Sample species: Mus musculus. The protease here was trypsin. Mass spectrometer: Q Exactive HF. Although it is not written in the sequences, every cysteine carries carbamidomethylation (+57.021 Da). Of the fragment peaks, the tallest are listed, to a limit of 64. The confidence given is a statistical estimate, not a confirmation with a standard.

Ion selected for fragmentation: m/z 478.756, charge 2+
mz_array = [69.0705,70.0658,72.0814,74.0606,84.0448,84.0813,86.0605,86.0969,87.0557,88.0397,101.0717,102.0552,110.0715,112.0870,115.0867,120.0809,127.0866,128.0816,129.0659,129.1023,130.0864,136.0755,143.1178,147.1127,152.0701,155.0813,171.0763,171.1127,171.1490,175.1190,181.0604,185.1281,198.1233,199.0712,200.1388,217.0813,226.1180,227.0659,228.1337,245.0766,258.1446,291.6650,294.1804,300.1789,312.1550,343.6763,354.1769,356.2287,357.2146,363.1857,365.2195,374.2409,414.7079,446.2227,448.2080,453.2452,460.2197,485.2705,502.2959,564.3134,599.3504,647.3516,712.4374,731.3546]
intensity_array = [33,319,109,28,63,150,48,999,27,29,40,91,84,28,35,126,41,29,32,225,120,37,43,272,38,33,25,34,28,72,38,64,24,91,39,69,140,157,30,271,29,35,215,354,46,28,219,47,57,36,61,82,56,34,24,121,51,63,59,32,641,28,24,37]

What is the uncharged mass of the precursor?
The calculation (m/z − 1.00728) × 2 returns 955.497 Da.

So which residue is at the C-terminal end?
That is lysine (K).

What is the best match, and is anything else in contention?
{"EDIPQQVK": "99%"}

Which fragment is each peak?
86.10 -> imm(L/I), 599.35 -> y5, 300.18 -> y5²⁺, 70.07 -> imm(P), 147.11 -> y1, 245.08 -> b2, 129.10 -> y1-H2O, 354.18 -> int(PQQ), 227.07 -> b2-H2O, 84.08 -> imm(K-NH3), 226.12 -> int(PQ), 453.25 -> int(PQQV), 130.09 -> y1-NH3, 72.08 -> imm(V), 102.06 -> a1, 374.24 -> y3, 217.08 -> a2, 485.27 -> y4-NH3, 84.04 -> imm(E-H2O), 502.30 -> y4, 357.21 -> y3-NH3, 356.23 -> y3-H2O, 101.07 -> imm(Q), 200.14 -> int(QV-CO), 291.67 -> y5-NH3²⁺, 228.13 -> int(QV), 88.04 -> imm(D), 198.12 -> int(PQ-CO), 712.44 -> y6